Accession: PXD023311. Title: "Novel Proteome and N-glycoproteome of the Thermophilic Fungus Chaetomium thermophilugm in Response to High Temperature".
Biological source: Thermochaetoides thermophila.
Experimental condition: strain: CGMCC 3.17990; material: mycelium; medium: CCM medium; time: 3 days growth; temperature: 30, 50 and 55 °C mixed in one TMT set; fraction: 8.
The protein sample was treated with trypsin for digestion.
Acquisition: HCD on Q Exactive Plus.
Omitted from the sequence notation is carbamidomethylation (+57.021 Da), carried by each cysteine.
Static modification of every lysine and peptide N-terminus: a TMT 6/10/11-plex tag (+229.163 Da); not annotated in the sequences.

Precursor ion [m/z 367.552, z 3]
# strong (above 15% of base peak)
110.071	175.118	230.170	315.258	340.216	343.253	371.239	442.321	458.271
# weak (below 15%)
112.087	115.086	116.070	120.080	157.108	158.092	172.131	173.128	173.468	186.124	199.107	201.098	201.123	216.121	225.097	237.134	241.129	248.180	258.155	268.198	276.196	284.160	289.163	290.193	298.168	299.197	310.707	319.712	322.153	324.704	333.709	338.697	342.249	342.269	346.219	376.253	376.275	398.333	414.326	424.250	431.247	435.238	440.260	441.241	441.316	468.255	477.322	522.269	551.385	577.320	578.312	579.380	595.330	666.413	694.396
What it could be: {"IVHSIM[+15.9949]R": "secure, 99%"}
PTMs: oxidation on M6 | Monoisotopic mass: 1099.6375 Da | Share of listed intensity explained: 80% | Protein match: Eukaryotic translation initiation factor 2 subunit alpha (CTHT_0032740, G0S597) | Species: Chaetomium thermophilum | Neutral mass: 1099.634 Da
What each peak is: 175.118 is y1 +R, 322.153 is y2 +M[+15.9949], 435.238 is y3 +I, 522.269 is y4 +S, 343.253 is b1 +I, 442.321 is b2 +V, 579.380 is b3 +H, 290.193 is b3^2+, 666.413 is b4 +S, 333.709 is b4^2+, 157.108 is y1-H2O, 158.092 is y1-NH3, 258.155 is y2-CH4SO, 371.239 is y3-CH4SO, 458.271 is y4-CH4SO, 595.330 is y5-CH4SO, 694.396 is y6-CH4SO, 324.704 is b4-H2O^2+, 315.258 is a1, 414.326 is a2, 551.385 is a3, 346.219 is precursor-CH4SO^3+, 173.128 is int SI-CO, 201.123 is int SI, 225.097 is int HS, 237.134 is int VH, 110.071 is Imm-H, 112.087 is Imm-R-NH3, 230.170 is whole tag